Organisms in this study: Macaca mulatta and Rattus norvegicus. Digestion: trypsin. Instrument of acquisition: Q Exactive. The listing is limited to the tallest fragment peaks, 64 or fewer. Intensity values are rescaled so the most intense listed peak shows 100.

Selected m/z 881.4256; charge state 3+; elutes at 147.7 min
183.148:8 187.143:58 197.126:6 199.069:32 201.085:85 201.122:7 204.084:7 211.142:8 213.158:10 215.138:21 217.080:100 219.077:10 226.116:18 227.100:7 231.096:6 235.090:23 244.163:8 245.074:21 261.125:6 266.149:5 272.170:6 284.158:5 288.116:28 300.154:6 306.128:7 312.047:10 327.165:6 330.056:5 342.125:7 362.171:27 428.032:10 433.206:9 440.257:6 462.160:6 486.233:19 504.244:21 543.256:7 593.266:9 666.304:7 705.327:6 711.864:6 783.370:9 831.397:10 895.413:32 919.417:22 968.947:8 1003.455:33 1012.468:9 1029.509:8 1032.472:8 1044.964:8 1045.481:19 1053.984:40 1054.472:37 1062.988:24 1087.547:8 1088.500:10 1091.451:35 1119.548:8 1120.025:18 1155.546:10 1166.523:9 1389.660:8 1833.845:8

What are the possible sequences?
1) TLM[Oxidation]AAGDKDGDGKIGVDEFSTLVAES | high, 99%

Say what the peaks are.
m/z 187.14: a2
m/z 197.13: b2-H2O
m/z 201.09: int AE
m/z 213.16: int LV
m/z 215.14: b2
m/z 217.08: y2-H2O
m/z 219.08: int M[Oxidation]A
m/z 235.09: y2
m/z 245.07: int DE
m/z 261.13: int LM[Oxidation]
m/z 288.12: y3-H2O
m/z 300.15: int VAE
m/z 306.13: y3
m/z 362.17: b3
m/z 433.21: b4
m/z 486.23: b5-H2O
m/z 504.24: b5
m/z 543.26: b6-H2O
m/z 895.41: b18^2
m/z 919.42: b9
m/z 968.95: b19^2
m/z 1003.46: b20-H2O^2
m/z 1012.47: b20^2
m/z 1032.47: y20-H2O^2
m/z 1053.98: b21-H2O^2
m/z 1054.47: b21-NH3^2
m/z 1062.99: b21^2
m/z 1091.45: b11
m/z 1119.55: b22^2
m/z 1389.66: b14

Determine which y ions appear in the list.
y2 and y3.